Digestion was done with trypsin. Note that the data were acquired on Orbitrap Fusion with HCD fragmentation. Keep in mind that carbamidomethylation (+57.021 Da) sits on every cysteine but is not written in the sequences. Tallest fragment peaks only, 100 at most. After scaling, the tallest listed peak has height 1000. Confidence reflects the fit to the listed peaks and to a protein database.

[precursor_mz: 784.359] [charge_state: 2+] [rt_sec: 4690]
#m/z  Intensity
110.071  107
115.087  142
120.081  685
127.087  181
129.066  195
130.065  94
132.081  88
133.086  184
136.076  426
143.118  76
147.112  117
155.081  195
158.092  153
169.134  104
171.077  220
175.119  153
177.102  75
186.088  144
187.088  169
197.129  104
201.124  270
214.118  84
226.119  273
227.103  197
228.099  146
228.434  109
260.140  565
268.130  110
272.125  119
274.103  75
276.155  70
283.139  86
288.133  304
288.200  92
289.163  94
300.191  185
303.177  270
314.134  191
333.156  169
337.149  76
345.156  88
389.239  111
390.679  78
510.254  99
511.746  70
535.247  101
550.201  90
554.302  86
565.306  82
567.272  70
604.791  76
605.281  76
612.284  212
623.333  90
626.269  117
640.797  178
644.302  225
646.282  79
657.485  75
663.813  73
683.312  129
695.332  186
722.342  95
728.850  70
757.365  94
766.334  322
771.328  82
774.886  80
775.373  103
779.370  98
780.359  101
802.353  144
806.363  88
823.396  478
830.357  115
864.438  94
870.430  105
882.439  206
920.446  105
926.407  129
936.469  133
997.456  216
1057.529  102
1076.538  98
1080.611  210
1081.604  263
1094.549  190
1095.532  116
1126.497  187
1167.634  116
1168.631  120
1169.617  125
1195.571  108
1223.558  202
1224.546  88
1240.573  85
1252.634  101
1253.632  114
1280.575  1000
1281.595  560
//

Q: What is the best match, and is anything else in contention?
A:
- TWGPEDVCSFLEK, probability 99%

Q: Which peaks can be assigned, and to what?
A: y1 at 147.11; y2 at 276.16; y3 at 389.24; y5 at 623.33; y7 at 882.44; y8 at 997.46; y9 at 1126.50; y10 at 1223.56; y10++ at 612.28; y11 at 1280.58; y11++ at 640.80; b2 at 288.13; b3 at 345.16; y6-NH3 at 766.33; y7-H2O at 864.44; a2 at 260.14; imm(F) at 120.08
Probably co-isolated: NAFACFDEEATGTIQEDYLR [z=3] - y1 at 175.12; b2 at 186.09; y2 at 288.20; b3 at 333.16; y5 at 695.33; y6 at 823.40; y7 at 936.47; y9 at 1094.55